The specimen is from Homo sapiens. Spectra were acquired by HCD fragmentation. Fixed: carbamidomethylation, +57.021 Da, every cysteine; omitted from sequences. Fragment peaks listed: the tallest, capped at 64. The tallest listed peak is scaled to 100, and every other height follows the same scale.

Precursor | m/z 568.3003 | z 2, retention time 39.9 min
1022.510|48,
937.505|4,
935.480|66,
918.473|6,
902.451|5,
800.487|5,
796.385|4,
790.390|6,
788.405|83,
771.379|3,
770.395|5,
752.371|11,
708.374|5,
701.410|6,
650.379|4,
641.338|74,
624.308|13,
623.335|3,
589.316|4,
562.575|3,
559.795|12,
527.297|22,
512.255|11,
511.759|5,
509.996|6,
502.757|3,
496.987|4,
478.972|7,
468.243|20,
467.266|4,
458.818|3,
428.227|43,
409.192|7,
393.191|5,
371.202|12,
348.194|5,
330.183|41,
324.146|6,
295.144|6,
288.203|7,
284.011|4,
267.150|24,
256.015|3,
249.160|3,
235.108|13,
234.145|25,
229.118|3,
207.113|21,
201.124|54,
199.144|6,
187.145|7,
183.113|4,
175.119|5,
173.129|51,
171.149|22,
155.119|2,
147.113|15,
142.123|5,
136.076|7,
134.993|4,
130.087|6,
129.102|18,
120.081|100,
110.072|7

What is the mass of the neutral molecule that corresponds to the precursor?
Take the m/z, subtract 1.00728, multiply what remains by 2, and you get 1134.586 Da.

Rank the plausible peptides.
1. ISFFNVGHSK (near certain, 99%)

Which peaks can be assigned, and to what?
110.072	Imm-H
120.081	Imm-F
129.102	y1-H2O
130.087	y1-NH3
147.113	y1
173.129	a2
183.113	b2-H2O
201.124	b2
207.113	internal SF-CO
234.145	y2
235.108	internal SF
267.150	internal FF-CO
295.144	internal FF
330.183	b3-H2O
348.194	b3
371.202	y3
409.192	internal FFN
428.227	y4
468.243	y8++
502.757	y9-H2O++
511.759	y9++
527.297	y5
559.795	precursor-NH3++
623.335	y6-H2O
624.308	y6-NH3
641.338	y6
708.374	b6
770.395	y7-H2O
771.379	y7-NH3
788.405	y7
902.451	b8
935.480	y8
1022.510	y9

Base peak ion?
m/z 120.081: Imm-F, the immonium ion of phenylalanine.

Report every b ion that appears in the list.
b2, b3, b6 and b8.

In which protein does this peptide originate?
Oxysterol-binding protein-related protein 11 (OSBPL11, Q9BXB4), residues 193 to 202.